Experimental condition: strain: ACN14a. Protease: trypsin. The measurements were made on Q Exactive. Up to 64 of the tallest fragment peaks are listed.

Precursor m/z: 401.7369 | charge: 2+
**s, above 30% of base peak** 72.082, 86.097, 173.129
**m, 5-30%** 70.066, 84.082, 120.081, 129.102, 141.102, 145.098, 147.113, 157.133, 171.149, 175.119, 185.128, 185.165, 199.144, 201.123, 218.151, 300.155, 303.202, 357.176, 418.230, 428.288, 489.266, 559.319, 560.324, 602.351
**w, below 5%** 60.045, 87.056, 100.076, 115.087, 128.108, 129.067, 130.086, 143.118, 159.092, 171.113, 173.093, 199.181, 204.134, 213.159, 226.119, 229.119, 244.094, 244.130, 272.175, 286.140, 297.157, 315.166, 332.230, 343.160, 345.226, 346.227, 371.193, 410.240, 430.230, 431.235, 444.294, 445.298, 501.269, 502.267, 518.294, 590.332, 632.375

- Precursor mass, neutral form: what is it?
  M = (m/z − 1.00728) × 2 = 801.459 Da.

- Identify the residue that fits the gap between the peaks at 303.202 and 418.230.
  That is a gap of 115.028, so it matches aspartate (D) (residue mass 115.027).

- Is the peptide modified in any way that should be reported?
  No, none.

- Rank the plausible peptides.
  SLLADGVK
Match probability: 99%

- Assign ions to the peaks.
  147.113: y1+
303.202: y3+
418.230: y4+
489.266: y5+
602.351: y6+
201.123: b2+
129.102: y1-H2O+
130.086: y1-NH3+
60.045: a1+
173.129: a2+
157.133: internal LA-CO
185.128: internal LA
244.094: internal ADG
300.155: internal LAD
343.160: internal ADGV
72.082: imm(V)
84.082: imm(K-NH3)
86.097: imm(L/I)
Likely interfering peptide: AGLDVAVR, 2+, precursor 400.73. Ions: b2+ 129.067, y1+ 175.119, y3+ 345.226, b4+ 357.176, y4+ 444.294, y5+ 559.319